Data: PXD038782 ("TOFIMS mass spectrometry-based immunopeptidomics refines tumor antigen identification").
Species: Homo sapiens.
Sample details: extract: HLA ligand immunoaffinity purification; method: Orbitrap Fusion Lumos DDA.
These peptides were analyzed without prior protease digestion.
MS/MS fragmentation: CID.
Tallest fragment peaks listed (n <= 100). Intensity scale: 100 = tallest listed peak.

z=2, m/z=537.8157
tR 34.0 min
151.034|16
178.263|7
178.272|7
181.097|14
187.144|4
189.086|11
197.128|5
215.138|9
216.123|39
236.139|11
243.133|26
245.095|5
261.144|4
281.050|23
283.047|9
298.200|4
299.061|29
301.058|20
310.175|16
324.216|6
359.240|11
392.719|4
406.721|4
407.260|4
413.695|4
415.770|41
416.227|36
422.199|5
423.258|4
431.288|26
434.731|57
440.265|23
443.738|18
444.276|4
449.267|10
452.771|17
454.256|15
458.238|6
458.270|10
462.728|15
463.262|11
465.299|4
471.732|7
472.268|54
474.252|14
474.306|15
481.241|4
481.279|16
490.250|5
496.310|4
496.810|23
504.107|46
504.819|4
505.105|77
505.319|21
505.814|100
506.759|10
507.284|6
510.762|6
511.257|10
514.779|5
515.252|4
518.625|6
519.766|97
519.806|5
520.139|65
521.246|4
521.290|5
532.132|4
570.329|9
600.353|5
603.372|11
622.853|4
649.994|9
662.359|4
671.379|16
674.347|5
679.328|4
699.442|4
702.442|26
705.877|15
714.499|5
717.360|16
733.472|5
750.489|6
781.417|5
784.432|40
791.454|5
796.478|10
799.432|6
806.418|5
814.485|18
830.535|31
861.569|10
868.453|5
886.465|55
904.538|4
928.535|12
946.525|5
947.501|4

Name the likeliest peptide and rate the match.
* M(ox)PKVKTIEL: near certain, 99%

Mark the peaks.
505.81 parent-64^2+, 415.77 y7^2+, 830.54 y7, 702.44 y6, 243.13 y2-18, 814.49 b7, 181.10 b2-64, 603.37 y5, 463.26 b8-18^2+, 796.48 b7-18, 750.49 b7-64, 600.35 b5, 245.10 b2, 261.14 y2, 407.26 y7-17^2+
Probable second peptide in the scan: STSQTFIYK/2 at m/z 537.78, with 189.09 b2, 310.18 y2, 423.26 y3, 570.33 y4, 671.38 y5, 799.43 y6, 886.47 y7